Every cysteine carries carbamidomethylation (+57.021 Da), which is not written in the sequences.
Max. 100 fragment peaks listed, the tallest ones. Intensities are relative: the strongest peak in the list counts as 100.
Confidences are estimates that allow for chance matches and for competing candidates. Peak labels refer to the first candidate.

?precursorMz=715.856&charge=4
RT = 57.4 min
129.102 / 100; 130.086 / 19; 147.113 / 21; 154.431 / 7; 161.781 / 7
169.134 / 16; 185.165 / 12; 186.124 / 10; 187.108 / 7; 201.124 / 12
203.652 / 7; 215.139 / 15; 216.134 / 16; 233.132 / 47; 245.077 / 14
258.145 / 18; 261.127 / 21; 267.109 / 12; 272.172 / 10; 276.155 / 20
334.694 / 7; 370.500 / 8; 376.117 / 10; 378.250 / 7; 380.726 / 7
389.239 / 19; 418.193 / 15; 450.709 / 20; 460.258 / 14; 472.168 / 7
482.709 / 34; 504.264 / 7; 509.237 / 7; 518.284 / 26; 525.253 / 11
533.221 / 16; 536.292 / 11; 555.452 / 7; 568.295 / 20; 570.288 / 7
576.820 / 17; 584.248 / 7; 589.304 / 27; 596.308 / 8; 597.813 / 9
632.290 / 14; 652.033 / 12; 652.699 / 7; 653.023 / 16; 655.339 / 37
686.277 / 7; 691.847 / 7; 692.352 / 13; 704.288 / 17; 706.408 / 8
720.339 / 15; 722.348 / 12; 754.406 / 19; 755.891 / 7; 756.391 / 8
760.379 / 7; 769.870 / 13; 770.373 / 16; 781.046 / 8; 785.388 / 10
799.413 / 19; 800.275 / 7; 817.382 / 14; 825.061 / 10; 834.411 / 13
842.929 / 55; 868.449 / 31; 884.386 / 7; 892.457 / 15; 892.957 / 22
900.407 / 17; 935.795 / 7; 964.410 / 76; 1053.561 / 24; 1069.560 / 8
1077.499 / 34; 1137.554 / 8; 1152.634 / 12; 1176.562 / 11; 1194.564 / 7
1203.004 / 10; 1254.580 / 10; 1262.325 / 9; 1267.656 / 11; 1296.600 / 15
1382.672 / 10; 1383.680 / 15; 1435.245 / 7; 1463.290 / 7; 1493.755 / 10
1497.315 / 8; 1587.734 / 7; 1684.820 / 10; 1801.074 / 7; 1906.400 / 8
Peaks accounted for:
129.102,y1-H2O
130.086,y1-NH3
147.113,y1
186.124,int. GK
187.108,int. VS
216.134,int. SK
233.132,a2
245.077,int. ED
258.145,y2-H2O
261.127,b2
267.109,int. HE
276.155,y2
376.117,int. MED
389.239,y3
418.193,int. SSKD
460.258,b4
482.709,b8 2+
504.264,y13 3+
509.237,int. HELE
518.284,y4
576.820,y10 2+
589.304,b5
632.290,b11 2+
655.339,y5
691.847,y12 2+
720.339,b6
754.406,y6
755.891,y13 2+
756.391,y13 2+ isotope
785.388,b7-CH4SO
799.413,y14 2+
834.411,y15-NH3 2+
842.929,y15 2+
868.449,y7
892.457,y16 2+
892.957,y16 2+ isotope
900.407,b8-CH4SO
964.410,b8
1053.561,y9
1077.499,b9
1152.634,y10
1176.562,b10
1267.656,y11
1382.672,y12
1383.680,y12 isotope
1493.755,y13-NH3
1684.820,y15
Possible identities:
* M(+15.99)LKAEMEDLVSSKDDVGKNVHELEK | almost certain, 99%
Modified residues: oxidation on M1
Chemical formula: C120H202N32O44S2
Calculated mass: 2859.3994 Da
Backbone bonds with an ion: 20 of 24
Protein's organism: Homo sapiens
Measured neutral mass: 2859.395 Da
Order taken from the database: M1-L2, K3-A4, E7-D8, G17-K18

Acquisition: The sample material stems from Homo sapiens. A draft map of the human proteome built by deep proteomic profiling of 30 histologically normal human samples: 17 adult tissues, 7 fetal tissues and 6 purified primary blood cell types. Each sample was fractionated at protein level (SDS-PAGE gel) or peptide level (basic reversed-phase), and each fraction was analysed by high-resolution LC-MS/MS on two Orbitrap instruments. Sample conditions: clinical group: histologically normal; time: adult; material: gallbladder; extract: basic reversed-phase peptide fractionation; method: basic reversed-phase fractionation, LTQ Orbitrap Elite; fraction: 07. The sample was digested using trypsin. Fragmentation | HCD.